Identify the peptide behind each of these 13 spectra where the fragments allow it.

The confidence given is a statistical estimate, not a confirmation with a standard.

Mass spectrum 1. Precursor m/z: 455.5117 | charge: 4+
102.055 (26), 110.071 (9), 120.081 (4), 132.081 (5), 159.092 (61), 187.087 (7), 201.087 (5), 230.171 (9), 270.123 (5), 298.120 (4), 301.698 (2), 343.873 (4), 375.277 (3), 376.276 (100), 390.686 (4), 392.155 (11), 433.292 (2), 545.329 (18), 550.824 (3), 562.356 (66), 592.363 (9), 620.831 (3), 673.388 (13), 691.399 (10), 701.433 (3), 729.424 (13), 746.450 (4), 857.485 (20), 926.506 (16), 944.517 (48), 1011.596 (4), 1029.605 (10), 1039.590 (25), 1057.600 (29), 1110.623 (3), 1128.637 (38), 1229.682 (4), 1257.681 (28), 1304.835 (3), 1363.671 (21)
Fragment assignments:
m/z 376.276: y1
m/z 562.356: y2
m/z 691.399: y3
m/z 592.363: b3
m/z 729.424: b4
m/z 857.485: b5
m/z 944.517: b6
m/z 1057.600: b7
m/z 1128.637: b8
m/z 1257.681: b9
m/z 545.329: y2-17
m/z 673.388: y3-18
m/z 926.506: b6-18
m/z 1039.590: b7-18
m/z 1110.623: b8-18
m/z 620.831: b9-17(2+)
m/z 701.433: a4
m/z 1029.605: a7
m/z 1229.682: a9
m/z 201.087: int AE
m/z 102.055: imm E
m/z 110.071: imm H
m/z 120.081: imm F
m/z 159.092: imm W
m/z 230.171: cleaved tag
Candidate peptides:
1) K[+229.1629]SFHQSLAEWK[+229.1629] (85%)
2) [+229.1629]-KSFHQSLAEWK[+229.1629] (10%)

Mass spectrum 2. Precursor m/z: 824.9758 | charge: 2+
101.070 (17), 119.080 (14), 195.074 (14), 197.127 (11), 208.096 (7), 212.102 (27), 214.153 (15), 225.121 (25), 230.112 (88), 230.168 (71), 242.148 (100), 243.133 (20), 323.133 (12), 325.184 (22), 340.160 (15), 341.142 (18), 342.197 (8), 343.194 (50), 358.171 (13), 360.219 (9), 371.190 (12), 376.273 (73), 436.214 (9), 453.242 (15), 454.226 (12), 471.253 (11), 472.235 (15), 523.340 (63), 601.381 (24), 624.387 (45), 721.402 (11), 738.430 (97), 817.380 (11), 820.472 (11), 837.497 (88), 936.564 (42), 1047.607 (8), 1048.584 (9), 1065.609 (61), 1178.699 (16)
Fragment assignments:
m/z 376.273: y1
m/z 523.340: y2
m/z 624.387: y3
m/z 738.430: y4
m/z 837.497: y5
m/z 936.564: y6
m/z 1065.609: y7
m/z 1178.699: y8
m/z 242.148: b2
m/z 343.194: b3
m/z 471.253: b4
m/z 721.402: y4-17
m/z 820.472: y5-17
m/z 1048.584: y7-17
m/z 225.121: b2-17
m/z 325.184: b3-18
m/z 453.242: b4-18
m/z 454.226: b4-17
m/z 214.153: a2
m/z 212.102: int QT-18
m/z 230.112: int QT
m/z 243.133: int IE
m/z 340.160: int QTQ-18
m/z 342.197: int IEV
m/z 358.171: int QTQ
m/z 371.190: int QIE
m/z 472.235: int TQIE
m/z 101.070: imm Q
m/z 230.168: cleaved tag
Candidate peptides:
1) IQTQIEVVNTFK[+229.1629] (99%)

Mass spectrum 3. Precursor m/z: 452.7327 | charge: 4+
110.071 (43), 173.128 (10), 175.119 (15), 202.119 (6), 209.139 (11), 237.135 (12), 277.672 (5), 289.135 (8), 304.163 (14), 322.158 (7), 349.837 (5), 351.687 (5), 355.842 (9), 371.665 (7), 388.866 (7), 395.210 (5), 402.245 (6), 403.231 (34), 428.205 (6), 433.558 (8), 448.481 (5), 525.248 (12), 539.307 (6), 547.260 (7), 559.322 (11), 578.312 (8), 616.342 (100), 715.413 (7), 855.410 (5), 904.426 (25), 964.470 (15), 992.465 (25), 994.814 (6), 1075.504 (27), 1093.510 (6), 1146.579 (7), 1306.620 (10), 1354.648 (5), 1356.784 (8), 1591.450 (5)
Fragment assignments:
m/z 175.119: y1
m/z 304.163: y2
m/z 403.231: y3
m/z 202.119: y3(2+)
m/z 559.322: y5
m/z 616.342: y6
m/z 715.413: y7
m/z 237.135: b2
m/z 371.665: b6(2+)
m/z 855.410: b7
m/z 428.205: b7(2+)
m/z 992.465: b8
m/z 1093.510: b9
m/z 547.260: b9(2+)
m/z 1306.620: b12
m/z 1075.504: b9-18
m/z 209.139: a2
m/z 964.470: a8
m/z 448.481: p-17(4+)
m/z 110.071: imm H
Candidate peptides:
1) HVC[+71.0371]GHHLHTVGGVVER (99%)

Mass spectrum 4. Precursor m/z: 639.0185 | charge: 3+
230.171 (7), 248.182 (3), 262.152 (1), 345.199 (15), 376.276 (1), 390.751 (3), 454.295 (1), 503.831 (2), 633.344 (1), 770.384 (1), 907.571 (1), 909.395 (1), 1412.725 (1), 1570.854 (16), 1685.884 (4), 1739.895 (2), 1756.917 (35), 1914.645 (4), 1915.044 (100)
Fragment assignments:
m/z 376.276: y1
m/z 907.571: y3
m/z 454.295: y3(2+)
m/z 503.831: y4(2+)
m/z 1570.854: y9
m/z 345.199: b1
m/z 909.395: b6
m/z 770.384: b9(2+)
m/z 633.344: p-17(3+)
m/z 1915.044: p
m/z 230.171: cleaved tag
Candidate peptides:
1) [+229.1629]-N[+0.9840]GGFC[+71.0371]EVC[+71.0371]K[+229.1629]K[+229.1629] (70%)
2) something unlisted (30%)

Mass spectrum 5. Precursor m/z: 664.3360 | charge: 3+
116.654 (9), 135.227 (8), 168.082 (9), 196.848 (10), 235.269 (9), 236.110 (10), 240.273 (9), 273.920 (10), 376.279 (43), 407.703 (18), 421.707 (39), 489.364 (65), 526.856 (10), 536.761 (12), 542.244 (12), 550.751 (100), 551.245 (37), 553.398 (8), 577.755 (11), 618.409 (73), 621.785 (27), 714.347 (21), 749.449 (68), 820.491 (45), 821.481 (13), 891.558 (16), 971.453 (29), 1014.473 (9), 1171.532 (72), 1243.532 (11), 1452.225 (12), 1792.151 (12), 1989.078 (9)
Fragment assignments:
m/z 376.279: y1
m/z 489.364: y2
m/z 618.409: y3
m/z 749.449: y4
m/z 820.491: y5
m/z 714.347: b4
m/z 421.707: b5(2+)
m/z 971.453: b6
m/z 550.751: b7(2+)
m/z 1171.532: b8
m/z 621.785: b9(2+)
m/z 577.755: b8-17(2+)
Candidate peptides:
1) [+229.1629]-DHS[-18.0106]YQEEAAMELK[+229.1629] (45%)
2) [+229.1629]-D[-18.0106]HSYQEEAAMELK[+229.1629] (40%)
3) something unlisted (15%)

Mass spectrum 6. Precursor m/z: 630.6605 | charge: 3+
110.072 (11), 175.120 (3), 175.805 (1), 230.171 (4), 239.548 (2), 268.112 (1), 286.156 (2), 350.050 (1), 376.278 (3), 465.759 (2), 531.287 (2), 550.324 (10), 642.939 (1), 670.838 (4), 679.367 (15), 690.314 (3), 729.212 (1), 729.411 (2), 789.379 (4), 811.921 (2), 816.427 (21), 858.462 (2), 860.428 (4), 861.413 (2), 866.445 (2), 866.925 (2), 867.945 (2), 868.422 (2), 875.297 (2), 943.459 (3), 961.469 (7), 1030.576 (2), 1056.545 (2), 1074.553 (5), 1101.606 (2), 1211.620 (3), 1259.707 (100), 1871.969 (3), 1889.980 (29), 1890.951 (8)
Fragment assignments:
m/z 376.278: y1
m/z 550.324: y2
m/z 679.367: y3
m/z 816.427: y4
m/z 1101.606: y7
m/z 690.314: b4
m/z 789.379: b5
m/z 860.428: b6
m/z 961.469: b7
m/z 1074.553: b8
m/z 1211.620: b9
m/z 670.838: b10(2+)
m/z 943.459: b7-18
m/z 1056.545: b8-18
m/z 1889.980: p
m/z 110.072: imm H
m/z 230.171: cleaved tag
Candidate peptides:
1) [+229.1629]-DEDTVATLHEC[+71.0371]K[+229.1629] (99%)

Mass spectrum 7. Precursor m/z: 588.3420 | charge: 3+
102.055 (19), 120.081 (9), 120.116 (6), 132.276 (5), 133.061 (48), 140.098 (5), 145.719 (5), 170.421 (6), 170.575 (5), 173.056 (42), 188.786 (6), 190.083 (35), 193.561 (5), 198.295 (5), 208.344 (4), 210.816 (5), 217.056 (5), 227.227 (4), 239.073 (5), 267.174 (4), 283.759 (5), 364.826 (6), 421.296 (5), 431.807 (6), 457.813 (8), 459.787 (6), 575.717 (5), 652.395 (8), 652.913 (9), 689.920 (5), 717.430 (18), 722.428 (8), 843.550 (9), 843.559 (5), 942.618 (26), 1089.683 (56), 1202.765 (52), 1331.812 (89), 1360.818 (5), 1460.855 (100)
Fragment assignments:
m/z 133.061: y1
m/z 190.083: y2
m/z 843.550: b4
m/z 942.618: b5
m/z 1089.683: b6
m/z 1202.765: b7
m/z 1331.812: b8
m/z 1460.855: b9
m/z 173.056: y2-17
m/z 102.055: imm E
m/z 120.081: imm F
Candidate peptides:
1) [+229.1629]-K[+229.1629]AGQVFLEELGN (99%)

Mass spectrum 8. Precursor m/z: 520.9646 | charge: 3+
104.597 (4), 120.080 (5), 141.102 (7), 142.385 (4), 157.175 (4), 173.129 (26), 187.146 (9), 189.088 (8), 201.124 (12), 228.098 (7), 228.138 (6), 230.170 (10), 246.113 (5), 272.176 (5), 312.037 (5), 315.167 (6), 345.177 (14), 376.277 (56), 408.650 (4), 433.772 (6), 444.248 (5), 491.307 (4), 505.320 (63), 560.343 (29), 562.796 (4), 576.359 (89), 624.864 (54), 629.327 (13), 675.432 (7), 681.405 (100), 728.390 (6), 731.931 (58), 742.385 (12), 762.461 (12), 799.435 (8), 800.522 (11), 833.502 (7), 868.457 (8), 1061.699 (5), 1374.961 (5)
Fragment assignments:
m/z 376.277: y1
m/z 505.320: y2
m/z 576.359: y3
m/z 675.432: y4
m/z 762.461: y5
m/z 833.502: y6
m/z 189.088: b2
m/z 246.113: b3
m/z 345.177: b4
m/z 444.248: b5
m/z 629.327: b7
m/z 728.390: b8
m/z 799.435: b9
m/z 228.098: b3-18
m/z 868.457: b10-18
m/z 228.138: int VQ
m/z 315.167: int GVAS
m/z 230.170: cleaved tag
Candidate peptides:
1) TSGVVQGVASVAEK[+229.1629] (99%)

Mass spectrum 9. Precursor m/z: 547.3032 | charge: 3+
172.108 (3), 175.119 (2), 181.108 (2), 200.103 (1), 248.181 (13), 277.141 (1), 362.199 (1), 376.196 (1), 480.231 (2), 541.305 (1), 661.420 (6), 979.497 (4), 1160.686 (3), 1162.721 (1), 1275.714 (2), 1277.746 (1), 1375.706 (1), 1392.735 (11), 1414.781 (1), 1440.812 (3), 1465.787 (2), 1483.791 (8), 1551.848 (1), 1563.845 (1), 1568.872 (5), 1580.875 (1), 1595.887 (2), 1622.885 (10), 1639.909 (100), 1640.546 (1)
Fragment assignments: -
Candidate peptides: unassigned

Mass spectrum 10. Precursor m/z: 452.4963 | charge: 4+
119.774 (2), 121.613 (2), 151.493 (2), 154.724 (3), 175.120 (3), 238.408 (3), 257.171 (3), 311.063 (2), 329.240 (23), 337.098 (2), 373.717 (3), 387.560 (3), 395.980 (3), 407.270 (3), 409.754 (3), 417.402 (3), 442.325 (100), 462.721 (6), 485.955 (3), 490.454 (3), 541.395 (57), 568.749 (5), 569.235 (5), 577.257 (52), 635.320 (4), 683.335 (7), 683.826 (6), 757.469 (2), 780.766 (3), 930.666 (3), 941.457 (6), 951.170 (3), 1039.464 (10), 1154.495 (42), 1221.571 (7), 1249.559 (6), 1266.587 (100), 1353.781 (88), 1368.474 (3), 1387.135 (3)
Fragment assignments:
m/z 175.120: y1
m/z 941.457: y7
m/z 577.257: y9(2+)
m/z 1266.587: y10
m/z 683.335: y11(2+)
m/z 329.240: b1
m/z 442.325: b2
m/z 541.395: b3
m/z 462.721: y7-17(2+)
m/z 1039.464: y8-17
m/z 568.749: y9-17(2+)
m/z 1249.559: y10-17
Candidate peptides:
1) [+229.1629]-VLVLD[-18.0106]DTNHERER (80%)
2) [+229.1629]-VLVLDD[-18.0106]TNHERER (5%)

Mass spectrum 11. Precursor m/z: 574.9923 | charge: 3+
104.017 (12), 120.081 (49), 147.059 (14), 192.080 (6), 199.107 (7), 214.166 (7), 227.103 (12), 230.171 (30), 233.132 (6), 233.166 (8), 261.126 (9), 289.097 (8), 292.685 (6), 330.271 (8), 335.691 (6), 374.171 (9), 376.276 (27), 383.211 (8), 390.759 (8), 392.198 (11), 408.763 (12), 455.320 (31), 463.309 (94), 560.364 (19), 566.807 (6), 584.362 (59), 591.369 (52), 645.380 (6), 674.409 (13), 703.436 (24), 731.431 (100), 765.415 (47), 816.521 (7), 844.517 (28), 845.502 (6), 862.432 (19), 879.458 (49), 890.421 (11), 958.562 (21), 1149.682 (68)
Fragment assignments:
m/z 376.276: y1
m/z 463.309: y2
m/z 591.369: y3
m/z 765.415: y4
m/z 383.211: y4(2+)
m/z 879.458: y5
m/z 455.320: b2
m/z 584.362: b3
m/z 292.685: b3(2+)
m/z 731.431: b4
m/z 844.517: b5
m/z 958.562: b6
m/z 566.807: b7(2+)
m/z 862.432: y5-17
m/z 330.271: a1
m/z 703.436: a4
m/z 816.521: a5
m/z 199.107: int PE-28
m/z 227.103: int PE
m/z 289.097: int NC[+71.0371]
m/z 374.171: int PEF
m/z 120.081: imm F
m/z 230.171: cleaved tag
Candidate peptides:
1) K[+229.1629]PEFINC[+71.0371]QSK[+229.1629] (95%)

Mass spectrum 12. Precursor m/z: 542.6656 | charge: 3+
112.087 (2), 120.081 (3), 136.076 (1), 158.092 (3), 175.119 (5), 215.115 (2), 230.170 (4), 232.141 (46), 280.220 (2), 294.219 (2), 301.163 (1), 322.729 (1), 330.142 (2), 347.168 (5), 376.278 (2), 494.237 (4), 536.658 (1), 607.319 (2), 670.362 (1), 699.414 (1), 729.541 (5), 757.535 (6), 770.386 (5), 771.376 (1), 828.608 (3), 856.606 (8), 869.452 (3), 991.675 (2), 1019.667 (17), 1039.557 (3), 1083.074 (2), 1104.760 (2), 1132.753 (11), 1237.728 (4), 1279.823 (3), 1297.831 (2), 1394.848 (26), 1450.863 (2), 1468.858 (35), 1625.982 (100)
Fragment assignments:
m/z 175.119: y1
m/z 232.141: y2
m/z 347.168: y3
m/z 494.237: y4
m/z 607.319: y5
m/z 770.386: y6
m/z 869.452: y7
m/z 1039.557: y9
m/z 294.219: b1(2+)
m/z 322.729: b2(2+)
m/z 757.535: b3
m/z 856.606: b4
m/z 1019.667: b5
m/z 1132.753: b6
m/z 1279.823: b7
m/z 1394.848: b8
m/z 158.092: y1-17
m/z 215.115: y2-17
m/z 330.142: y3-17
m/z 729.541: a3
m/z 828.608: a4
m/z 991.675: a5
m/z 1104.760: a6
m/z 536.658: p-18(3+)
m/z 1625.982: p
m/z 112.087: imm R-17
m/z 120.081: imm F
m/z 136.076: imm Y
m/z 230.170: cleaved tag
Candidate peptides:
1) [+229.1629]-K[+229.1629]GLVYIFN[+0.9840]GR (99%)

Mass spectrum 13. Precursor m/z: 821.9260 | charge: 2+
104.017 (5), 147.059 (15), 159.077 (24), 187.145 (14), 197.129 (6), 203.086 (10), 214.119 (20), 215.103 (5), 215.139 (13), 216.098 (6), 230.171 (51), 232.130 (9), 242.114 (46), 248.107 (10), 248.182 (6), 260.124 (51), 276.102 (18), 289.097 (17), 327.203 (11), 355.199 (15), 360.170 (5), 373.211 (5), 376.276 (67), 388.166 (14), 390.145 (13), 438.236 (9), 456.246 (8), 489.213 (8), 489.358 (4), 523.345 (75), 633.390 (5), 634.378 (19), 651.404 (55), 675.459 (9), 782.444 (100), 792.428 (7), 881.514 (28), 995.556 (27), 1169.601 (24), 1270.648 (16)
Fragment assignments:
m/z 376.276: y1
m/z 523.345: y2
m/z 651.404: y3
m/z 782.444: y4
m/z 881.514: y5
m/z 995.556: y6
m/z 1169.601: y7
m/z 1270.648: y8
m/z 159.077: b2
m/z 260.124: b3
m/z 373.211: b4
m/z 633.390: y3-18
m/z 634.378: y3-17
m/z 242.114: b3-18
m/z 355.199: b4-18
m/z 456.246: b5-18
m/z 232.130: a3
m/z 187.145: int TL-28
m/z 197.129: int TL-18
m/z 214.119: int NV
m/z 215.139: int TL
m/z 248.107: int TC[+71.0371]-28
m/z 276.102: int TC[+71.0371]
m/z 289.097: int C[+71.0371]N
m/z 388.166: int C[+71.0371]NV
m/z 390.145: int TC[+71.0371]N
m/z 489.213: int TC[+71.0371]NV
m/z 230.171: cleaved tag
Candidate peptides:
1) TGTLTC[+71.0371]NVMQFK[+229.1629] (99%)

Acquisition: The sample was sourced from Mus musculus. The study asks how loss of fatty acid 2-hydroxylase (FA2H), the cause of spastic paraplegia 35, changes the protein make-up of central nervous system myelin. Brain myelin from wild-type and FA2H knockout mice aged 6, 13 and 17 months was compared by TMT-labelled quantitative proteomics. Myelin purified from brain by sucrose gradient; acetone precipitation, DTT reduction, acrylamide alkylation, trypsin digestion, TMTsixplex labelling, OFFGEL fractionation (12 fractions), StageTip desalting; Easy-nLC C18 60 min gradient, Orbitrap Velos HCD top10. Protease: trypsin. Measurements were performed with LTQ Orbitrap Velos as the instrument. Peaks come from MaxQuant's processed lists, in which most multiply charged fragments are given as 1+.